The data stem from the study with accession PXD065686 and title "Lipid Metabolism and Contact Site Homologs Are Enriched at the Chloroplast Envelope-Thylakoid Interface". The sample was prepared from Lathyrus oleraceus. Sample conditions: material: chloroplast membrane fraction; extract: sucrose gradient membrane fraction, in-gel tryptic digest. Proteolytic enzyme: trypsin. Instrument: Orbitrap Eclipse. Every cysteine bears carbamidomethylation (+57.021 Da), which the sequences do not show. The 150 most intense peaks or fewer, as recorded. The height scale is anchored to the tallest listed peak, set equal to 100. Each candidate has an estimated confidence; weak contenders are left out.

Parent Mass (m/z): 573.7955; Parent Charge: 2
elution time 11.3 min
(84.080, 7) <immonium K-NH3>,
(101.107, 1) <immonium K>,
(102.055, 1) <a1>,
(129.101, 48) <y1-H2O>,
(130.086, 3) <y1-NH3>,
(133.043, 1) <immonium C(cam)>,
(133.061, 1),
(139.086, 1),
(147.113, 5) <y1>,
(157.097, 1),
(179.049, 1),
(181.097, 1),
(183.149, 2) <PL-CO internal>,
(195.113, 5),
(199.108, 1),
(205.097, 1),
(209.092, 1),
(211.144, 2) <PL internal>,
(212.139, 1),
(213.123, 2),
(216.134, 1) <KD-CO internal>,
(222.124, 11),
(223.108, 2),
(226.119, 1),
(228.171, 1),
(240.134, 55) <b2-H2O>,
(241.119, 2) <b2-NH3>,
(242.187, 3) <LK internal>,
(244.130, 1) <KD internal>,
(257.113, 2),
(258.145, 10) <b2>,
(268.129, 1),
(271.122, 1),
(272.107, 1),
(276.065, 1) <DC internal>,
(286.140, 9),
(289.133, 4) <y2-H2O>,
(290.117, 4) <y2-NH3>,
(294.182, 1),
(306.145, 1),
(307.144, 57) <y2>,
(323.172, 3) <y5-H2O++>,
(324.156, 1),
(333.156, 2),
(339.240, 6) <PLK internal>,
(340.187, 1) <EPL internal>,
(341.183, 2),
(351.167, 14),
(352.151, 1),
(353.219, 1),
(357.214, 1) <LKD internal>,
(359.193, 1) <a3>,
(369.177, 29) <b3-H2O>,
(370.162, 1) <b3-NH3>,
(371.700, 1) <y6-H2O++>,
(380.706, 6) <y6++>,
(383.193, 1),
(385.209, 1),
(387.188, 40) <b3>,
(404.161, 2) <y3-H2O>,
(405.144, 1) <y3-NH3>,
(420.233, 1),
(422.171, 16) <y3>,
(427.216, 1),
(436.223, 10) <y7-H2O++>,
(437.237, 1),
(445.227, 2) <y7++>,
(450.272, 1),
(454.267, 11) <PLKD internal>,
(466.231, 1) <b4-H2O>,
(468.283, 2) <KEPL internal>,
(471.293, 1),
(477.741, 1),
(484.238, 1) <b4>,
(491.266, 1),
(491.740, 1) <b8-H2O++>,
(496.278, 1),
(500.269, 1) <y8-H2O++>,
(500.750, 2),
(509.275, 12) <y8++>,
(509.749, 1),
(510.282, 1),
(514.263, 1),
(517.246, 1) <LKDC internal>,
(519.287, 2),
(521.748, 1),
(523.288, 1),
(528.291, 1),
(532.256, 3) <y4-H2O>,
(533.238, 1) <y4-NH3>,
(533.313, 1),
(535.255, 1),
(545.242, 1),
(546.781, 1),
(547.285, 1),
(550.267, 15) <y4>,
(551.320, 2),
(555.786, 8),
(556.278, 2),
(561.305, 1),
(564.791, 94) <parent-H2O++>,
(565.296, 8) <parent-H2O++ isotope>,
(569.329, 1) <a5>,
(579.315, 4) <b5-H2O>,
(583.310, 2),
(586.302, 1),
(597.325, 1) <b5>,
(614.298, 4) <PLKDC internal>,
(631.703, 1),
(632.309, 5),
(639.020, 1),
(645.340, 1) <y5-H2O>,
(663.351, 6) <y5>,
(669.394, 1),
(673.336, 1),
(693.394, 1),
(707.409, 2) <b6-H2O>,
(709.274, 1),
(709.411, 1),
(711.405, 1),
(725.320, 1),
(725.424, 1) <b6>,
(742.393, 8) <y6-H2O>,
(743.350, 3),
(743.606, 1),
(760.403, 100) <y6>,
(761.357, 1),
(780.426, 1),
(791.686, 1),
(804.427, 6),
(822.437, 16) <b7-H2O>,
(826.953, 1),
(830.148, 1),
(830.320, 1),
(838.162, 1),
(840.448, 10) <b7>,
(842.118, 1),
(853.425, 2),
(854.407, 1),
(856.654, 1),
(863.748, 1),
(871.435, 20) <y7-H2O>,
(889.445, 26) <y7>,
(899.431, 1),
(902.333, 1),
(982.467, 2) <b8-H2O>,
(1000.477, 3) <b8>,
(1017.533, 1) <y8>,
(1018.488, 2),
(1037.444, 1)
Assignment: EKEPLKDCK
ID confidence: 0.99
Could also be: none in contention
Elemental formula: C48H83N13O17S | Precursor mass error: +1.2 ppm | Bond coverage: 8 of 8 | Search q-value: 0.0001 | Species: Pisum sativum | Observed mass: 1145.576 Da